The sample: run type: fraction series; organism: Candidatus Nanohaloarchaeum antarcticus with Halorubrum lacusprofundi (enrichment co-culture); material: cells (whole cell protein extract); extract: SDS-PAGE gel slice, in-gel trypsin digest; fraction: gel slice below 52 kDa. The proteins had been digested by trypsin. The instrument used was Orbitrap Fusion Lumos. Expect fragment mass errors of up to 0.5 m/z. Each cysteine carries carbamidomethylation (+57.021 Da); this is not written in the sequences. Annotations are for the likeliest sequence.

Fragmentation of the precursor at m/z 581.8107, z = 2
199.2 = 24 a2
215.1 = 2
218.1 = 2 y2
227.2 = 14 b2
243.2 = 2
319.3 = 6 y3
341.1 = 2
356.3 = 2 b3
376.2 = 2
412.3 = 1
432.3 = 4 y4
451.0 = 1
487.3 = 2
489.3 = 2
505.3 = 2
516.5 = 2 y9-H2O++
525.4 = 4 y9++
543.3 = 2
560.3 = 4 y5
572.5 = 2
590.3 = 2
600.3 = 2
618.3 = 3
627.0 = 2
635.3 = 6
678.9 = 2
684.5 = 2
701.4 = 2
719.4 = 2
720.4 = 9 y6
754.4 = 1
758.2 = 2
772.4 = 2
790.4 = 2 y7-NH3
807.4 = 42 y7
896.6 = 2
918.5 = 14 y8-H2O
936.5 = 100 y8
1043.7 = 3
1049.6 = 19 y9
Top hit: LLESCQLTAK (prob. 0.99)
Chemical formula: C49H87N13O17S
Calculated mass: 1161.6064 Da
Precursor mass error: +0.4 ppm
Cleavages seen: 8 of 9
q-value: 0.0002
Observed mass: 1161.607 Da
Order not shown by the fragments: A9-K10